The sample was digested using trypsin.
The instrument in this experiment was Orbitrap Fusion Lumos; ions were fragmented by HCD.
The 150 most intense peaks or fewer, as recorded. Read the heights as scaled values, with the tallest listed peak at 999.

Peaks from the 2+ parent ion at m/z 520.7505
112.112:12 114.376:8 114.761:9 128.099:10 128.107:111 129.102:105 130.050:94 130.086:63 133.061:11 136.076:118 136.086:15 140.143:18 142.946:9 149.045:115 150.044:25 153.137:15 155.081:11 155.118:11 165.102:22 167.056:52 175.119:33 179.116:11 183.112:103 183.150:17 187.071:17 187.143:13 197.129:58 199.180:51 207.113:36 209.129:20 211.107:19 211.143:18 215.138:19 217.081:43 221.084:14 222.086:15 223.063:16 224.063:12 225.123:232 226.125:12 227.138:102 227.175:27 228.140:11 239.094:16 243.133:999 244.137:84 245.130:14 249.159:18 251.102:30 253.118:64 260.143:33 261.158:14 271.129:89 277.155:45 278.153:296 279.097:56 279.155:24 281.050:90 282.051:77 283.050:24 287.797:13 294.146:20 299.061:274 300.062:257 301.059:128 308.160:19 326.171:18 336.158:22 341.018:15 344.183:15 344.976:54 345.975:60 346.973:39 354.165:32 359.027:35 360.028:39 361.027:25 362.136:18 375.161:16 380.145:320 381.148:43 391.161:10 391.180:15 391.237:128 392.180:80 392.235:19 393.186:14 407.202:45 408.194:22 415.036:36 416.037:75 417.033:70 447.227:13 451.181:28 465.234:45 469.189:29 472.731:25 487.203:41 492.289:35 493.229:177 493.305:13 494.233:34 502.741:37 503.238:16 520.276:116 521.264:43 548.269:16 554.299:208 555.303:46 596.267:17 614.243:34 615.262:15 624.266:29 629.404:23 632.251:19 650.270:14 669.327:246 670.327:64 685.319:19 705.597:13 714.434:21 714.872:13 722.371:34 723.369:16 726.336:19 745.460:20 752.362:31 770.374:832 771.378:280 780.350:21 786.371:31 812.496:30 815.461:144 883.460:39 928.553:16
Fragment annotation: 278.153 [y2+ +MK] | 391.237 [y3+ +L] | 554.299 [y4+ +Y] | 669.327 [y5+ +D] | 770.374 [y6+ +T] | 883.460 [y7+ +L] | 271.129 [b2+ +(+27.99)-EL] | 487.203 [b4+ +TD] | 650.270 [b5+ +Y] | 129.102 [y1-H2O+] | 130.086 [y1-NH3+] | 260.143 [y2-H2O+] | 752.362 [y6-H2O+] | 253.118 [b2-H2O+] | 354.165 [b3-H2O+] | 469.189 [b4-H2O+] | 632.251 [b5-H2O+] | 130.050 [a1+] | 243.133 [a2+] | 344.183 [a3+] | 187.143 [int. LT-CO] | 197.129 [int. LT-H2O] | 215.138 [int. LT] | 217.081 [int. TD] | 245.130 [int. LM] | 249.159 [int. YL-CO] | 251.102 [int. DY-CO] | 277.155 [int. YL] | 279.097 [int. DY] | 362.136 [int. TDY-H2O] | 380.145 [int. TDY] | 392.180 [int. DYL] | 408.194 [int. YLM] | 493.229 [int. LTDY] | 136.076 [immonium Y] | 244.137 [a2+ isotope] | 279.155 [y2+ isotope] | 381.148 [int. TDY isotope] | 393.186 [int. DYL isotope] | 494.233 [int. LTDY isotope] | 555.303 [y4+ isotope] | 670.327 [y5+ isotope] | 771.378 [y6+ isotope]
Candidate sequences:
  (+27.99)-ELTDYLMK: high
Modified residues: formylation on the N-terminus
Theoretical neutral mass: 1039.4896 Da
Error: -3.0 ppm
Share of listed intensity explained: 58%
Bonds covered: 6 of 7
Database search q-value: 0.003